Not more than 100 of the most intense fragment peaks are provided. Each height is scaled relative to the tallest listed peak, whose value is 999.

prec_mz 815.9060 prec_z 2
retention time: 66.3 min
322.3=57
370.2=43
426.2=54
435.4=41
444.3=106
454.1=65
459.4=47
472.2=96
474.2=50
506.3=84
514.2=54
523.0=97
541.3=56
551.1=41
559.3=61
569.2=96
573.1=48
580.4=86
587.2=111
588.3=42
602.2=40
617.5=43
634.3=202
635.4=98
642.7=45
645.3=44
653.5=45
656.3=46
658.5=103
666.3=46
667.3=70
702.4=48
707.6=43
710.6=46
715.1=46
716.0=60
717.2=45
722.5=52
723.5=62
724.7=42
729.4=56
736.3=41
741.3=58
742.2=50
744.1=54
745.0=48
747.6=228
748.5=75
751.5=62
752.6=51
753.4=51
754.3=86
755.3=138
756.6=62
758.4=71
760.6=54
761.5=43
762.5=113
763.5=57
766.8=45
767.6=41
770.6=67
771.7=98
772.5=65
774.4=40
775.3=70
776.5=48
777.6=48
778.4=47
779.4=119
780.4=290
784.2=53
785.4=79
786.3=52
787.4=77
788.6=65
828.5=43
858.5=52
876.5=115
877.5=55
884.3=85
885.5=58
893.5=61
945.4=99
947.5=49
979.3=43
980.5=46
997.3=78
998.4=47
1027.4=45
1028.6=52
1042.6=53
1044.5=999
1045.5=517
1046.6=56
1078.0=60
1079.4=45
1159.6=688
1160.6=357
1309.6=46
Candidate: GEDGIDPAELQALFR, 0.99
Chemical formula: C71H111N19O25 | Theoretical neutral mass: 1629.7999 Da | Share of listed intensity explained: 54% | Source protein: Periplasmic chaperone PpiD (PP_2304, Q88KI6) | Measured neutral mass: 1629.797 Da | Residues whose order the peaks leave open: G1-I5, F14-R15
Annotated peaks:
  322.3 y2 +FR
  435.4 y3 +L
  506.3 y4 +A
  634.3 y5 +Q
  747.6 y6 +L
  876.5 y7 +E
  947.5 y8 +A
  1044.5 y9 +P
  523.0 y9^2+
  1159.6 y10 +D
  580.4 y10^2+
  472.2 b5
  587.2 b6 +D
  755.3 b8 +PA
  884.3 b9 +E
  1309.6 b13
  729.4 y6-H2O
  858.5 y7-H2O
  454.1 b5-H2O
  569.2 b6-H2O
  666.3 b7-H2O
  979.3 b10-H2O
  444.3 a5
  559.3 a6
  588.3 b6 isotope
  635.4 y5 isotope
  748.5 y6 isotope
  877.5 y7 isotope
  885.5 b9 isotope
  1045.5 y9 isotope
  1160.6 y10 isotope

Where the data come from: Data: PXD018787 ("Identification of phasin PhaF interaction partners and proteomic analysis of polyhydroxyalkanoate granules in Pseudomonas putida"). Biological source: Pseudomonas putida KT2440. The study identifies proteins interacting with the PHA granule phasin PhaF in Pseudomonas putida KT2440 by His6-PhaF pull-down compared with no-bait controls on Ni-Sepharose. Separately, the PHA granule-associated proteome was determined using granules isolated by glycerol or sucrose gradient methods from cells grown under nitrogen-limited, PHA-accumulating conditions. Recorded for this sample: strain: KT2440; material: PHA granules; medium: M63 nitrogen-limited minimal medium with 15 mM sodium octanoate; time: 24 hours; extract: sucrose gradient granule isolation. Protease used: trypsin. Instrument used: LTQ Orbitrap Velos. Fragmentation used: CID. Expect fragment mass errors of up to 0.5 m/z.